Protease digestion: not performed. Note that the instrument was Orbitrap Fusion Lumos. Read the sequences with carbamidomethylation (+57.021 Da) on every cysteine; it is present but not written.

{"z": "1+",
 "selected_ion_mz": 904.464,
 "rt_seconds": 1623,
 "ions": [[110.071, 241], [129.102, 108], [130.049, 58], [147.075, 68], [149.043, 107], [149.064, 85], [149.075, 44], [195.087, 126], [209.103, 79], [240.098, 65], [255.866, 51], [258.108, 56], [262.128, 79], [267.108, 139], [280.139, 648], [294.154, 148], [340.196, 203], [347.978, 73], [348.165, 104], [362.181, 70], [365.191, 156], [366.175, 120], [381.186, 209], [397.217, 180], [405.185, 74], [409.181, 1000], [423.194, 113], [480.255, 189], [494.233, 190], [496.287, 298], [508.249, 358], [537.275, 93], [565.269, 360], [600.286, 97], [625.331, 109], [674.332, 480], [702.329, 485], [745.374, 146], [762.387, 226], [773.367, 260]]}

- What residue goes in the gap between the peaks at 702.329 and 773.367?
  The match is alanine (A): gap 71.038, residue mass 71.037.

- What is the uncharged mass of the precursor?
  It is 903.457 Da, since (m/z − 1.00728) × 1 gives that value.

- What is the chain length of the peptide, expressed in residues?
  It has 9 residues.

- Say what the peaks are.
  y3 (340.196), y4 (397.217), y5 (496.287), y6 (625.331), y7 (762.387), b3 (280.139), b4 (409.181), b5 (508.249), b6 (565.269), b7 (702.329), b8 (773.367), a4 (381.186), a5 (480.255), a6 (537.275), a7 (674.332), a8 (745.374), int. GH (195.087), int. AH (209.103), int. HE (267.108), int. VGH (294.154), int. HEV-H2O (348.165), int. VGHA (365.191), int. HEV (366.175), int. HEVG (423.194), imm. H (110.071)

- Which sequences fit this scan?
  AAHEVGHAL
Probability correct: 0.99

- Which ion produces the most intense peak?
  The signal at m/z 409.181 is annotated b4: the first 4 residues (AAHE), charge 1+.

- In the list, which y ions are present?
  y3, y4, y5, y6 and y7.

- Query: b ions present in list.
  b3, b4, b5, b6, b7 and b8.

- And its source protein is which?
  Matrix metalloproteinase-19 (MMP19, Q99542, Homo sapiens), residues 210 to 218.